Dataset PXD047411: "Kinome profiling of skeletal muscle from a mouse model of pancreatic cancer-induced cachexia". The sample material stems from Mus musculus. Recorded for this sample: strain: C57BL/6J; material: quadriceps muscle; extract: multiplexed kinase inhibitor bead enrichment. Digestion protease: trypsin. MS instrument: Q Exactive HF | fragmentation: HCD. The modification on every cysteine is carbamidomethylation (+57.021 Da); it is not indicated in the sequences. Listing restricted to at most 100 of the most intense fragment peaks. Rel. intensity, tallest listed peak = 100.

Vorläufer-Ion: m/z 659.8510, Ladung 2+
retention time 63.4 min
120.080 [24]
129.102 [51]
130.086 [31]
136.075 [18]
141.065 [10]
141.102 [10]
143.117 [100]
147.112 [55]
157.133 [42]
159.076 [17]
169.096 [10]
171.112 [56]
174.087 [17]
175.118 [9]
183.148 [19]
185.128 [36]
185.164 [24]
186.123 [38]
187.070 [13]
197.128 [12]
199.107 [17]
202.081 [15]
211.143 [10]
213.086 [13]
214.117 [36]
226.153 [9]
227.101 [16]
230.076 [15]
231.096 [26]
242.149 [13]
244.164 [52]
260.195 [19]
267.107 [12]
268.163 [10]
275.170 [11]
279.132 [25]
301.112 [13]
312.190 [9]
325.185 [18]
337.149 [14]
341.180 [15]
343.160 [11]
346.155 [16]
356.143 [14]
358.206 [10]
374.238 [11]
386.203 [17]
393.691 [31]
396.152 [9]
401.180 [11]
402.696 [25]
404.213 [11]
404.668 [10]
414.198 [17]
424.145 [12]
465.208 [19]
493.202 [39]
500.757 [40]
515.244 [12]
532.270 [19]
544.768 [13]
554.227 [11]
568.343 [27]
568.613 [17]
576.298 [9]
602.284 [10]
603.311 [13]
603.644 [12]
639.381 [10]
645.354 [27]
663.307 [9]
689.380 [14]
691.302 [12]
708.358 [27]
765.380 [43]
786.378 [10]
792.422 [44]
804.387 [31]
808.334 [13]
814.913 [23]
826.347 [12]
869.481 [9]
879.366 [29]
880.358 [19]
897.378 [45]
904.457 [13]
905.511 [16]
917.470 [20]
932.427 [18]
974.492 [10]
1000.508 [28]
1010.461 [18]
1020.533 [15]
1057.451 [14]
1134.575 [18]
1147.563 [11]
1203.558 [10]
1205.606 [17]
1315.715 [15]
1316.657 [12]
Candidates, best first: {"IANDLFLQEQK": "99%"}
PTMs: none
Elemental formula: C59H95N15O19
Calculated monoisotopic mass: 1317.6929 Da
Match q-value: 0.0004
Protein's organism: Mus musculus
Precursor neutral mass: 1317.687 Da
Termini: one end was not made by the enzyme
Order taken from the database: none
Fragment annotation: y(1) at 147.112, y(1)-H2O at 129.102, y(6) at 792.422, a(2) at 157.133, b(2) at 185.128, y(1)-NH3 at 130.086, y(5) at 645.354, F immonium at 120.080, y(4) at 532.270, y(9) at 1134.575, y(10) at 1205.606, y(3)-H2O at 386.203, b(4) at 414.198, y(7) at 905.511, y(8) at 1020.533, internal-AND at 301.112, y(10)(2+) at 603.311, y(4)-NH3 at 515.244, y(3) at 404.213, y(2) at 275.170, internal-NDL at 343.160